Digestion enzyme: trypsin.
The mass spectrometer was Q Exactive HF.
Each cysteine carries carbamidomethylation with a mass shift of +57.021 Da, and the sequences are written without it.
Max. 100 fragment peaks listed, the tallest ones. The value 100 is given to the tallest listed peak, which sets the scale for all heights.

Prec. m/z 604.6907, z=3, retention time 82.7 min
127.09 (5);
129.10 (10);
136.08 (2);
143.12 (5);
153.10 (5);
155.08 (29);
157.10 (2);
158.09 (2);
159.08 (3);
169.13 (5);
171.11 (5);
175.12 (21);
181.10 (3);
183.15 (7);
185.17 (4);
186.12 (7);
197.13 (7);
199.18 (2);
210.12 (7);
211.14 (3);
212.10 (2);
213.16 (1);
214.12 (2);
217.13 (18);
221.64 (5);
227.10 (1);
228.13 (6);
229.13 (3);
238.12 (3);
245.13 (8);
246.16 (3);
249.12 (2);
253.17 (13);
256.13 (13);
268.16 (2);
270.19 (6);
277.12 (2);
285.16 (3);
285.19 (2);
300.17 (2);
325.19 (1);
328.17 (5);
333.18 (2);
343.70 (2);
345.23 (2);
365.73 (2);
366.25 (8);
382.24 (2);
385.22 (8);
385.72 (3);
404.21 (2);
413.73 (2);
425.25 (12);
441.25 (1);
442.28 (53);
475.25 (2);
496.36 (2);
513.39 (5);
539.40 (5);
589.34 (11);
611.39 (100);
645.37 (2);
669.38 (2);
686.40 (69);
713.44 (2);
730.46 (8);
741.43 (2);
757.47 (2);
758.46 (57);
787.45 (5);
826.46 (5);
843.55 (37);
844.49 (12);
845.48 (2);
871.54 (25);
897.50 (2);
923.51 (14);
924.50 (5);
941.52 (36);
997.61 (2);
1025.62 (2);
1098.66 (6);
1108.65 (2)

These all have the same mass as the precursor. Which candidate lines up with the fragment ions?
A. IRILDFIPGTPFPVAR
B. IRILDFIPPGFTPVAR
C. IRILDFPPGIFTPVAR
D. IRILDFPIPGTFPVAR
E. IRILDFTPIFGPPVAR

A fits best. The number of matched b and y ions is 16 for A, 11 for B, 9 for C, 10 for D and 9 for E.

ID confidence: near certain, 99%
Ions assigned:
b5	611.39
y6	686.40
b6	758.46
y4	442.28
a7	843.55
y9	941.52
int. PG	155.08
b7	871.54
y1	175.12
int. PF-CO	217.13
y9-H2O	923.51
int. PGT	256.13
b2-NH3	253.17
y4-NH3	425.25
y5	589.34
y7-H2O++	385.22
int. PF	245.13
b3-NH3	366.25
a6	730.46
int. PV	197.13
int. IP-CO	183.15
b2	270.19
int. PV-CO	169.13
y8-H2O	826.46
b2-NH3++	127.09
int. VA	171.11
int. VA-CO	143.12
y4++	221.64
y7	787.45
int. PGT-H2O	238.12
y2	246.16
y2-NH3	229.13
int. GT	159.08
int. IP	211.14
b4	496.36
int. IPG	268.16
y6-NH3	669.38
y1-NH3	158.09
y6++	343.70
b9	1025.62
y8-H2O++	413.73
b10-H2O	1108.65
y3	345.23
b6-NH3	741.43